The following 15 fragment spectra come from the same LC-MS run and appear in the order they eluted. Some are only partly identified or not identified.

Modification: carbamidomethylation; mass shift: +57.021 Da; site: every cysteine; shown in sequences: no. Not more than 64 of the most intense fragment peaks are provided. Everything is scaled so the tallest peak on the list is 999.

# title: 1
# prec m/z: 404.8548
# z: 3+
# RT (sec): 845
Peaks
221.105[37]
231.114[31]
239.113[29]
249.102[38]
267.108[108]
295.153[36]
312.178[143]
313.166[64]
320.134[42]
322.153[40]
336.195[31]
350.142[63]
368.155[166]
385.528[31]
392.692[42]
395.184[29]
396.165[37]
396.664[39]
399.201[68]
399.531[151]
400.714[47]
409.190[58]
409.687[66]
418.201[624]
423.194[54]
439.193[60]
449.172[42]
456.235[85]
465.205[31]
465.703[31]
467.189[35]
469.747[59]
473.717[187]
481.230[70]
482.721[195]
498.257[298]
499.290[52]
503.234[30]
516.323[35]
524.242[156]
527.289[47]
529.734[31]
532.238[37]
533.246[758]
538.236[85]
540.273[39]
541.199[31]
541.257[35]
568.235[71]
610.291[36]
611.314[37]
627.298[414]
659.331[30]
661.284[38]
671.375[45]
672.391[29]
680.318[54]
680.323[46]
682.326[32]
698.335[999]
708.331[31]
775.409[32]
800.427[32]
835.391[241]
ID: FTEHAEWHR
Estimated confidence: near certain
PTMs: none
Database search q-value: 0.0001
Annotated peaks:
312.178: y2
498.257: y3
627.298: y4
698.335: y5
835.391: y6
418.201: y6^2
482.721: y7^2
322.153: y7^3
533.246: y8^2
295.153: y2-NH3
481.230: y3-NH3
680.323: y5-H2O
409.687: y6-NH3^2
473.717: y7-H2O^2
524.242: y8-H2O^2
231.114: b2-H2O
239.113: internal EH-CO
267.108: internal EH
368.155: internal TEH
439.193: internal TEHA
467.189: internal EHAE

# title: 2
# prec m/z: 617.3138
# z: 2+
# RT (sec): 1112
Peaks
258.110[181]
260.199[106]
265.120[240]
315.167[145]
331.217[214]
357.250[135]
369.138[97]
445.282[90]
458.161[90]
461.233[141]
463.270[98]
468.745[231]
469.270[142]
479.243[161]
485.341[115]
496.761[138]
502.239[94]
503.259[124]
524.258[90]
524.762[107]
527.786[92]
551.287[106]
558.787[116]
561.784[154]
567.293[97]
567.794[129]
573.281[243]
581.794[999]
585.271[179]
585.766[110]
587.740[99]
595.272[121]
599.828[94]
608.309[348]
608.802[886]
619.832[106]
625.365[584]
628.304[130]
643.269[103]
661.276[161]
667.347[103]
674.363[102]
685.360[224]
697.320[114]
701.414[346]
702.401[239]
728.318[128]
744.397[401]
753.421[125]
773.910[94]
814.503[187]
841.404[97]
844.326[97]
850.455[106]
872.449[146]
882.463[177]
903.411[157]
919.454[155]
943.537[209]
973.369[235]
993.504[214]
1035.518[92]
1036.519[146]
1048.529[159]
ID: APESFEIERR
Estimated confidence: near certain
PTMs: none
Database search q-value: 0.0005
Annotated peaks:
331.217: y2
702.401: y5
468.745: y7^2
581.794: y9^2
661.276: b6
903.411: b8
685.360: y5-NH3
919.454: y7-NH3
524.258: y8-H2O^2
524.762: y8-NH3^2
573.281: y9-NH3^2
643.269: b6-H2O
608.309: precursor-H2O^2
608.802: precursor-NH3^2

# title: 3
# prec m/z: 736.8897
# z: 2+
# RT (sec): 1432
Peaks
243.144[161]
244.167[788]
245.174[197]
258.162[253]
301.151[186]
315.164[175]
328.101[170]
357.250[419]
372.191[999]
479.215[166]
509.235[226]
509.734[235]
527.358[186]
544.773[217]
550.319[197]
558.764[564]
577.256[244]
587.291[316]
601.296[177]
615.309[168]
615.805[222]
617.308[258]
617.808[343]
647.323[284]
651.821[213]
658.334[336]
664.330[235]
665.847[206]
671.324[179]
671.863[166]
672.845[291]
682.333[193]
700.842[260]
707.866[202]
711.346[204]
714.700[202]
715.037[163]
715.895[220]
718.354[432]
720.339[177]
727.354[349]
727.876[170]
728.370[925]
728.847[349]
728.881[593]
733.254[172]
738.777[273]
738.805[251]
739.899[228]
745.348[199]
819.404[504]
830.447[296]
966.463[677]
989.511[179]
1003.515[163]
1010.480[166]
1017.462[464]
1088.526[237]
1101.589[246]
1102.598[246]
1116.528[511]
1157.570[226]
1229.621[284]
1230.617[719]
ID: KQDPDGAYAAVIPK
Estimated confidence: very likely
PTMs: none
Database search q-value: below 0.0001
Annotated peaks:
244.167: y2
357.250: y3
527.358: y5
1101.589: y11
672.845: y13^2
372.191: b3
1017.462: b10
509.235: b10^2
1116.528: b11
558.764: b11^2
1229.621: b12
615.309: b12^2
664.330: y13-NH3^2
727.876: precursor-H2O^2
728.370: precursor-NH3^2
509.734: b10^2 13C
1102.598: y11 13C

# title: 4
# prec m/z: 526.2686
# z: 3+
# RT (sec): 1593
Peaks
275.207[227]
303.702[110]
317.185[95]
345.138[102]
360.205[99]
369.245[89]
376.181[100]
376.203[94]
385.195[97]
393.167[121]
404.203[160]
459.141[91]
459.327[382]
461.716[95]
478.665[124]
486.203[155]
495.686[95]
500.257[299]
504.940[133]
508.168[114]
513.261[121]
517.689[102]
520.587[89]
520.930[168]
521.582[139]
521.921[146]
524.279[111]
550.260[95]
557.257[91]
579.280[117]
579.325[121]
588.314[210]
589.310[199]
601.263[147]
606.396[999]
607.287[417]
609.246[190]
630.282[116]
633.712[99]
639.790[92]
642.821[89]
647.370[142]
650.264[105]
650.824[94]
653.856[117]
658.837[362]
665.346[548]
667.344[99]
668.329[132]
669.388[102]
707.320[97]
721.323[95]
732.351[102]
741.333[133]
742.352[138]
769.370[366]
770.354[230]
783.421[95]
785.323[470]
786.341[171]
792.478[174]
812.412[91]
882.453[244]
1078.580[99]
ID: M(+15.99)LHNASDWFAIKK
Estimated confidence: very likely
PTMs: oxidation on M1
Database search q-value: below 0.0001
Annotated peaks:
275.207: y2
459.327: y4
606.396: y5
303.702: y5^2
792.478: y6
658.837: y11^2
785.323: b7
393.167: b7^2
486.203: b8^2
524.279: y9-H2O^2
721.323: b7-CH4SO
520.587: precursor-NH3^3

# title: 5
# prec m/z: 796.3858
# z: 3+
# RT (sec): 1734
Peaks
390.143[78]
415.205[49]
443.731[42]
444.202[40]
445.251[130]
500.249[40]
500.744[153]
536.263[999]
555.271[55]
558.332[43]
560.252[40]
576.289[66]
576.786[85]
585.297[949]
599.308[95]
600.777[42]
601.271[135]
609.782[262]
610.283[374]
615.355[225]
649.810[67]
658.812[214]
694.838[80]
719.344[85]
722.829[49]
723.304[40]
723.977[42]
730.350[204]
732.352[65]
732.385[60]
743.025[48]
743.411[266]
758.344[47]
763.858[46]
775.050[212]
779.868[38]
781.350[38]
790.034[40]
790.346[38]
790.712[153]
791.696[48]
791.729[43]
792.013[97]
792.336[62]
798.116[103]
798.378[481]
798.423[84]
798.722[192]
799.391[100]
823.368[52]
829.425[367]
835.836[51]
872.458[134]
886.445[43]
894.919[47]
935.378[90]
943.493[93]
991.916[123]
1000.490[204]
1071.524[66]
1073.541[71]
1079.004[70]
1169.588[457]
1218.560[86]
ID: RIDDVMVGNAM(+15.99)PEAEQGLNVGR
Estimated confidence: near certain
PTMs: oxidation on M11
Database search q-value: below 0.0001
Annotated peaks:
445.251: y4
558.332: y5
615.355: y6
743.411: y7
872.458: y8
943.493: y9
1169.588: y11
585.297: y11^2
658.812: y12^2
779.868: y15^2
894.919: y17^2
500.249: b4
599.308: b5
730.350: b6
829.425: b7
886.445: b8
443.731: b8^2
1000.490: b9
500.744: b9^2
1071.524: b10
536.263: b10^2
1218.560: b11
609.782: b11^2
722.829: b13^2
758.344: b14^2
576.289: y11-H2O^2
576.786: y11-NH3^2
649.810: y12-H2O^2
600.777: b11-H2O^2
601.271: b11-NH3^2
775.050: precursor-CH4SO^3
790.712: precursor-NH3^3
390.143: internal GNAM(+15.99)
610.283: b11^2 13C

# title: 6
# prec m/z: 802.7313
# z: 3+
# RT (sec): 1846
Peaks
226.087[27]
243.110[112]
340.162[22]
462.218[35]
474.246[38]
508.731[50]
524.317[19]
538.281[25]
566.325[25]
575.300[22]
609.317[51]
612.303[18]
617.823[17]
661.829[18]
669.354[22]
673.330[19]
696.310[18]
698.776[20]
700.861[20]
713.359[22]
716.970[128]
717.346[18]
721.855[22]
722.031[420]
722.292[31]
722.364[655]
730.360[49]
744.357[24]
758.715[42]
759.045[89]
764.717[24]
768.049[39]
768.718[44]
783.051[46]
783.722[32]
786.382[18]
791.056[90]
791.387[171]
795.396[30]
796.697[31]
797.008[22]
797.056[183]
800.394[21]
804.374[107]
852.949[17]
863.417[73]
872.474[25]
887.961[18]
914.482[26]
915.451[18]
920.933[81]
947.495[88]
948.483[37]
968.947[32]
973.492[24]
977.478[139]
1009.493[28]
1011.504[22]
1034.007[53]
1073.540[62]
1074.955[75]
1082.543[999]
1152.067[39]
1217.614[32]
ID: NQPIIDYHNHLNPQFIAEDK
Estimated confidence: near certain
PTMs: none
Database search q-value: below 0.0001
Annotated peaks:
462.218: y4
575.300: y5
722.364: y6
947.495: y8
474.246: y8^2
713.359: y12^2
863.417: y14^2
920.933: y15^2
977.478: y16^2
1034.007: y17^2
1082.543: y18^2
722.031: y18^3
764.717: y19^3
243.110: b2
340.162: b3
566.325: b5
673.330: b11^2
730.360: b12^2
968.947: y16-NH3^2
1073.540: y18-H2O^2
721.855: b12-NH3^2
797.056: precursor-NH3^3

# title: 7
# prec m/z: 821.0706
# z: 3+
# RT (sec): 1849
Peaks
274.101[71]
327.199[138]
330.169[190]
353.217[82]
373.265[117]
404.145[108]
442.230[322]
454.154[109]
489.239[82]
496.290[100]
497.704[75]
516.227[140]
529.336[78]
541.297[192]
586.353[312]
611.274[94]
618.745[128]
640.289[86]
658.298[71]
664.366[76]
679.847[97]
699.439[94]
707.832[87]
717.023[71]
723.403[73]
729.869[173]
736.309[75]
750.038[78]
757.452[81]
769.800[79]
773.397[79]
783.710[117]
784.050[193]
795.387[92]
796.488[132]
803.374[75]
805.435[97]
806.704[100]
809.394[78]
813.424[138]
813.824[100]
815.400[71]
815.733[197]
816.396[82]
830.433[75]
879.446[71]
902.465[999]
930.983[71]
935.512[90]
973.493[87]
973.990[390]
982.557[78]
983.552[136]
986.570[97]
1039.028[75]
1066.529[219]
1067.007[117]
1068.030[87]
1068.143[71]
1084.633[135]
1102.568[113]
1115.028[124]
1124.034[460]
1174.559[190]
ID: ITDGESTVDESMITGEPIPVDKK
Estimated confidence: near certain
PTMs: none
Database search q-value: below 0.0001
Annotated peaks:
586.353: y5
699.439: y6
796.488: y7
982.557: y9
664.366: y12^2
879.446: y16^2
973.493: y18^2
1066.529: y20^2
1124.034: y21^2
1174.559: y22^2
330.169: b3
516.227: b5
803.374: b8
1115.028: y21-H2O^2
815.400: precursor-NH3^3
274.101: internal TDG
815.733: precursor-NH3^3 13C
Likely co-fragmented peptide: VAGVDVSIPATGVGGSTR [z=2] - b4 327.199, b5 442.230, b6 541.297, y10 902.465

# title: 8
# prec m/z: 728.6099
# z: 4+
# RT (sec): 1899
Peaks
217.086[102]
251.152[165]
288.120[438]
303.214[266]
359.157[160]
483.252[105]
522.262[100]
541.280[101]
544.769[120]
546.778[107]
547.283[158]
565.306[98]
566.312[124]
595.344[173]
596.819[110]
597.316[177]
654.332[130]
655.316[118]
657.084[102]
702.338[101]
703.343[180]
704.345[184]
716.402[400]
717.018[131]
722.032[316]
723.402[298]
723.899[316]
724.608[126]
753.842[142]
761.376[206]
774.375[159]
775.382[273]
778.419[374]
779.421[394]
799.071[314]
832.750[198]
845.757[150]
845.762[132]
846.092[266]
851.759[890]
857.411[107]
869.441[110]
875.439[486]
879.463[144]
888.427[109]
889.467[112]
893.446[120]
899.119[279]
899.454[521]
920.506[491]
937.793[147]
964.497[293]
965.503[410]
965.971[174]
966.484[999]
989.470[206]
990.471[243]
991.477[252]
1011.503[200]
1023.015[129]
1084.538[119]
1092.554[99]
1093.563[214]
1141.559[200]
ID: TDAAGTINFDEHGHPSNVKPLDFSITK
Estimated confidence: very likely
PTMs: none
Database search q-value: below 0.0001
Annotated peaks:
595.344: y5
920.506: y8
723.402: y13^2
1084.538: y19^2
1141.559: y20^2
761.376: y20^3
799.071: y21^3
832.750: y22^3
851.759: y23^3
875.439: y24^3
899.119: y25^3
288.120: b3
359.157: b4
723.899: y13^2 13C
899.454: y25^3 13C
Likely co-fragmented peptide: HLTSTYATNVQWNVFDKR [z=3] - b2 251.152, y2 303.214, y4 565.306, b6 703.343, b7 774.375, y6 778.419, y7 964.497, b9 989.470, y8 1092.554

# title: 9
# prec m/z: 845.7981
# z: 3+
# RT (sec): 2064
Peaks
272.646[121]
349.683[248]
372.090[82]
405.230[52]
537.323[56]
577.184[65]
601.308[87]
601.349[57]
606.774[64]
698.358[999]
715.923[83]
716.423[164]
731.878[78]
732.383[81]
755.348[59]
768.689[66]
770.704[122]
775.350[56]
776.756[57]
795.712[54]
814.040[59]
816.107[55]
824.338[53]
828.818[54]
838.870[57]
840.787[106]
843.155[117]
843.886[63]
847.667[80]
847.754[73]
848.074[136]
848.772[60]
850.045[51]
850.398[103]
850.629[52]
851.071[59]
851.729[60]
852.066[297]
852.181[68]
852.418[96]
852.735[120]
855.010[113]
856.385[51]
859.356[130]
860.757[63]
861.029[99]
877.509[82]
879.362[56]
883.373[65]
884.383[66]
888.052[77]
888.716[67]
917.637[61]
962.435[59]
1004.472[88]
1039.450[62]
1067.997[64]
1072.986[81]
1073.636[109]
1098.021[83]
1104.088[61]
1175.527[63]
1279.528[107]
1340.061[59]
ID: SKLTGQIFDDTKQPVIGANVYIK
Estimated confidence: toss-up
Annotated peaks:
877.509: y8
1073.636: y10
537.323: y10^2
601.349: y11^2
715.923: y13^2
1104.088: y20^2
731.878: b13^2
732.383: b13^2 13C

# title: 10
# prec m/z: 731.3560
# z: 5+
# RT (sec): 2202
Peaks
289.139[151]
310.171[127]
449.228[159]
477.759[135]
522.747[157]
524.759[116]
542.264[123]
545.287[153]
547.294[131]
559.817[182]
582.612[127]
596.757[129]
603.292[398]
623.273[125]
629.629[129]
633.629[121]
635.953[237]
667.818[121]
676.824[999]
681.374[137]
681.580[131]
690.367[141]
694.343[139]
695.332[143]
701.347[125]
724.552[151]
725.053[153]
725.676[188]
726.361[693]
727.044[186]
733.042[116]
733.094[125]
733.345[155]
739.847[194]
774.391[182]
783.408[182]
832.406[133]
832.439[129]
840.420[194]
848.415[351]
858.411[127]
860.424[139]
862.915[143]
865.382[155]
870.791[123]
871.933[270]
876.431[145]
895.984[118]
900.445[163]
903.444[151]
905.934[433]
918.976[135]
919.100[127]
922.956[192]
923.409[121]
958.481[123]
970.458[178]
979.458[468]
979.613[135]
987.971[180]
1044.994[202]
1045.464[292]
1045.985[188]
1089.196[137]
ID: DTTAAEDIHKPVISSNYDMLVFGTEHDKLDYK
Estimated confidence: very likely
PTMs: none
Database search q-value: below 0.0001
Annotated peaks:
310.171: y2
603.292: y10^2
676.824: y11^2
726.361: y12^2
848.415: y14^2
905.934: y15^2
725.676: y18^3
900.445: y23^3
783.408: b15^2
840.420: b16^2
979.458: b18^2
1044.994: b19^2
667.818: y11-H2O^2
774.391: b15-H2O^2
970.458: b18-H2O^2

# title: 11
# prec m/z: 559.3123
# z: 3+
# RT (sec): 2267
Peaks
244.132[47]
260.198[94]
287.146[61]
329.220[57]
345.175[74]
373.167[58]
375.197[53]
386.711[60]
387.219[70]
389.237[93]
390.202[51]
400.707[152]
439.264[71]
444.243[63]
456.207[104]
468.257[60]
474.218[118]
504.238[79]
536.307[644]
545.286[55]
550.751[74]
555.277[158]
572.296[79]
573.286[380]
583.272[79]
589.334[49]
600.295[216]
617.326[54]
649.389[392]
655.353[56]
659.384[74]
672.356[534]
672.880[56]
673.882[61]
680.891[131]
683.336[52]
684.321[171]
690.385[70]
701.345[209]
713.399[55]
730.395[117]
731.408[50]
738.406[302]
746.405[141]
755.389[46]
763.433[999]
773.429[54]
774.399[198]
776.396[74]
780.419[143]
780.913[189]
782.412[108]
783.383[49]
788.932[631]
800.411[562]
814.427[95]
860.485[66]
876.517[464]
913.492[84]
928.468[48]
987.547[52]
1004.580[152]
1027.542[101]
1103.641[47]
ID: VTDKEVQINIFEIK
Estimated confidence: near certain
PTMs: none
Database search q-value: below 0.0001
Annotated peaks:
260.198: y2
389.237: y3
536.307: y4
649.389: y5
763.433: y6
876.517: y7
1004.580: y8
1103.641: y9
680.891: y11^2
738.406: y12^2
788.932: y13^2
444.243: b4
573.286: b5
287.146: b5^2
672.356: b6
800.411: b7
400.707: b7^2
913.492: b8
1027.542: b9
746.405: y6-NH3
987.547: y8-NH3
780.419: y13-NH3^2
555.277: b5-H2O
782.412: b7-H2O
783.383: b7-NH3
345.175: internal TDK
373.167: internal DKE
390.202: internal IFE
474.218: internal TDKE

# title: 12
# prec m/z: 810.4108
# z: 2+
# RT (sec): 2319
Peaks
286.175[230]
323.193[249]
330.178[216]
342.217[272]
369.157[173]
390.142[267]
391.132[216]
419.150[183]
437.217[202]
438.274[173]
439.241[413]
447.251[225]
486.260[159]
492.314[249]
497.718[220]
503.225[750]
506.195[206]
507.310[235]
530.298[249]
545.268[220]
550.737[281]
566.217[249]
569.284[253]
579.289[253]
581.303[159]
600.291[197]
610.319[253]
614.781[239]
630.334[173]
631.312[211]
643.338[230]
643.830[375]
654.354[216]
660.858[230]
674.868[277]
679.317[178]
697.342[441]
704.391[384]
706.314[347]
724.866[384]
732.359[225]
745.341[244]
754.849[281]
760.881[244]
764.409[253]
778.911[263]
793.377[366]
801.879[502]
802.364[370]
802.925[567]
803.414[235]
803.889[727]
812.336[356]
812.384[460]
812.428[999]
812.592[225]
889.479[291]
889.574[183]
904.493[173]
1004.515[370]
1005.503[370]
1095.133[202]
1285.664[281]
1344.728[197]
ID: M(+15.99)QNLLDNAPDVFVK
Estimated confidence: very likely
PTMs: oxidation on M1
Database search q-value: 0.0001
Annotated peaks:
492.314: y4
704.391: y6
889.479: y8
1004.515: y9
1344.728: y12
390.142: b3
503.225: b4

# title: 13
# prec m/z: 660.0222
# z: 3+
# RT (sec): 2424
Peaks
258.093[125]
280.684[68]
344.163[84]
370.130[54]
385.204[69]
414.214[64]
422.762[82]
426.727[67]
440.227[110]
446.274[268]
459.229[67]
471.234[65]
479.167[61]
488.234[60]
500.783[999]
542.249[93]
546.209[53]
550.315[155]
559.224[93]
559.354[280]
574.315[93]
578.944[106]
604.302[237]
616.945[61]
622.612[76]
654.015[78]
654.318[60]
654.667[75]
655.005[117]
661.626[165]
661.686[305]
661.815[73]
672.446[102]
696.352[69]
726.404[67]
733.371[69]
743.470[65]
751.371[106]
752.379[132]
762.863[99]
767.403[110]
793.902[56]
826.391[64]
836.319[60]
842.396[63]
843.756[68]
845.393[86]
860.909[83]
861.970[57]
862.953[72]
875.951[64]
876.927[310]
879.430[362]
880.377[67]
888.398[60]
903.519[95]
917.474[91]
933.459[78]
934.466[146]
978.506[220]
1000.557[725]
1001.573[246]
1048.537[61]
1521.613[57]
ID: KFAAGEFQVPCALIIGTR
Estimated confidence: near certain
PTMs: only the fixed ones
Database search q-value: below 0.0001
Annotated peaks:
446.274: y4
559.354: y5
672.446: y6
743.470: y7
903.519: y8
1000.557: y9
500.783: y9^2
550.315: y10^2
604.302: b6
751.371: b7
879.430: b8
440.227: b8^2
978.506: b9
733.371: b7-H2O
654.015: precursor-H2O^3

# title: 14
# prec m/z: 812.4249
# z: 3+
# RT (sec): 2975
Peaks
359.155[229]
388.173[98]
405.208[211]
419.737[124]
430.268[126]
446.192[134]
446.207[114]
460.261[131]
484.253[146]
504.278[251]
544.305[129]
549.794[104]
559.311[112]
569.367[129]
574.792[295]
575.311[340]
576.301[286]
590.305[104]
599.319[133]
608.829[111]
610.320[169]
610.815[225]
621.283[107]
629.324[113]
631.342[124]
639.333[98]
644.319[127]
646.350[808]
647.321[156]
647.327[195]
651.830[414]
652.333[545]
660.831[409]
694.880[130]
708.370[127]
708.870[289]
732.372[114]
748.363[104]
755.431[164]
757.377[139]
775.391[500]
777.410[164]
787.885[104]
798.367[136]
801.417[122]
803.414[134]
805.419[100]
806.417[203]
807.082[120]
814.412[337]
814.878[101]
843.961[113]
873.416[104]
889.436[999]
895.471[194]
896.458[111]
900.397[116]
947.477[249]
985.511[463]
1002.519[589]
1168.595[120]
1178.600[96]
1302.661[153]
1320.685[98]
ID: KVDLLDATEYATILNEAAVNSGK
Estimated confidence: near certain
PTMs: none
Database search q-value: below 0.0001
Annotated peaks:
405.208: y4
504.278: y5
575.311: y6
646.350: y7
775.391: y8
889.436: y9
1002.519: y10
608.829: y12^2
569.367: b5
755.431: b7
985.511: b9
574.792: b10^2
610.320: b11^2
1320.685: b12
660.831: b12^2
895.471: b16^2
629.324: y7-NH3
757.377: y8-H2O
549.794: y11-NH3^2
419.737: b8-H2O^2
484.253: b9-H2O^2
1302.661: b12-H2O
651.830: b12-H2O^2
652.333: b12-NH3^2
708.370: b13-H2O^2
708.870: b13-NH3^2
806.417: precursor-H2O^3

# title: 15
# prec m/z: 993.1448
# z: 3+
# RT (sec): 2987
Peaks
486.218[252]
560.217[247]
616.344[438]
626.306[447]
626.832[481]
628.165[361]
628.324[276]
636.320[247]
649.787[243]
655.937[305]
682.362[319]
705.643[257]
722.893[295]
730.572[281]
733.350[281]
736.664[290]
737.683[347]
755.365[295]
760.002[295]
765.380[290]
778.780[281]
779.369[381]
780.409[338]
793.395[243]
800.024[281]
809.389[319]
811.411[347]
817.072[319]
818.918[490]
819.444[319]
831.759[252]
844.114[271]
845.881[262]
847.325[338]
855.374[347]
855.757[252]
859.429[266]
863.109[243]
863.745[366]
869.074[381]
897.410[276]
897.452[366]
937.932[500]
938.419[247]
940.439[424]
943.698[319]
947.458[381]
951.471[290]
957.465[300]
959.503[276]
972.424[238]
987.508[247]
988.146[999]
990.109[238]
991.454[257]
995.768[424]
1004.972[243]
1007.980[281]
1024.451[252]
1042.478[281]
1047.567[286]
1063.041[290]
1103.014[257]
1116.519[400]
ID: MIKDFPELEFIGGGEESFGFMVGDAVR
Estimated confidence: very likely
PTMs: none
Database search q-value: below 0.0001
Annotated peaks:
616.344: y6
951.471: y9
779.369: y15^2
937.932: y18^2
869.074: y24^3
682.362: b11^2
940.439: b17^2
1042.478: b19^2
957.465: b8-NH3
1004.972: b18-H2O^2

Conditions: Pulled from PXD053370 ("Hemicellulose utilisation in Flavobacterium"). Source species: Flavobacterium sp. F52. Cultures harvested at mid-late growth, lysed by boiling in LDS buffer, single SDS-PAGE gel band excised, reduced/alkylated, trypsin digested; nanoLC-ESI-MS/MS on Orbitrap Fusion, 60 min gradient, 25 cm column; MaxQuant LFQ. Protein digestion was performed with trypsin. Acquisition instrument: Orbitrap Fusion.